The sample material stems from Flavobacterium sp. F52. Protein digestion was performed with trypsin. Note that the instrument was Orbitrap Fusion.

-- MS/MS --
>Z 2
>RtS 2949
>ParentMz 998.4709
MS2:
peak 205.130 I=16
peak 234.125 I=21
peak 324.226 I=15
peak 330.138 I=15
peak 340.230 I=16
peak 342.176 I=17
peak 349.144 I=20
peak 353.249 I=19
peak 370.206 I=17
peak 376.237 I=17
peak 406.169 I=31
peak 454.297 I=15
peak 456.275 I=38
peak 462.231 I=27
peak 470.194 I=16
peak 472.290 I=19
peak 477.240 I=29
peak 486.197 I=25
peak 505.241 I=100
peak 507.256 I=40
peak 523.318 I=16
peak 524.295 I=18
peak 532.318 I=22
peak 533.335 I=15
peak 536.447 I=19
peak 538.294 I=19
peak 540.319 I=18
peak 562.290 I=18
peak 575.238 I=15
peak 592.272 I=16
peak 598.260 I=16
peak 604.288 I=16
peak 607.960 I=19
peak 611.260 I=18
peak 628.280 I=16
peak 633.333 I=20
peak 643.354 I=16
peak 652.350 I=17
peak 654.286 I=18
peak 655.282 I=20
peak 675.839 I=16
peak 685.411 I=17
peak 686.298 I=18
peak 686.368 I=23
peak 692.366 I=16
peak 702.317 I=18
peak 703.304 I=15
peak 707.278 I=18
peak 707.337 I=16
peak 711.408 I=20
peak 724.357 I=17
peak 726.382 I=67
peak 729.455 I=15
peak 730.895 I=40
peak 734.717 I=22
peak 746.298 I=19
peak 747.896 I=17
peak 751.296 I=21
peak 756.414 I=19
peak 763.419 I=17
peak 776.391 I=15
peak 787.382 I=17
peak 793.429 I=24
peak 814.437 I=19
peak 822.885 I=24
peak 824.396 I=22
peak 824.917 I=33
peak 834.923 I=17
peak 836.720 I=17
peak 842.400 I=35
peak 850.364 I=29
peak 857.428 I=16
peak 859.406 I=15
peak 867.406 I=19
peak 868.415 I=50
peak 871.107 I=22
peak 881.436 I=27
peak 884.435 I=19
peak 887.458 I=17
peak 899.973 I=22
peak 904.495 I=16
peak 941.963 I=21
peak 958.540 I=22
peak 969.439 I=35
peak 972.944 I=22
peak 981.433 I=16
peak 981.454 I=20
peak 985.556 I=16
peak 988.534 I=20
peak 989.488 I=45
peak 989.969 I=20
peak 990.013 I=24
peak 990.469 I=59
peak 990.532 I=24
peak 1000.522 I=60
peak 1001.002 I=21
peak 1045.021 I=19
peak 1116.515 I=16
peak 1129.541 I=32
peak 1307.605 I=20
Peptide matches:
  NFSGVSQFTFYDDISIR, high
Modifications: none
Theoretical neutral mass: 1994.9374 Da
Precursor error: -5.1 ppm
Intensity explained: 19%
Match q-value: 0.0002
Source protein: TonB-dependent siderophore receptor (NU08_4178, A0A444VT10)
Protein positions: 162-178
Precursor neutral mass: 1994.927 Da
Labelled peaks:
505.241 → b5
989.488 → prec-H2O 2+
1129.541 → y9
406.169 → b4
850.364 → b8-NH3
881.436 → y7
824.396 → y14 2+
234.125 → a2
989.969 → prec-NH3 2+
867.406 → b8
702.317 → b7-H2O
787.382 → y13-NH3 2+
592.272 → b6
859.406 → y15-NH3 2+
575.238 → b6-NH3
703.304 → b7-NH3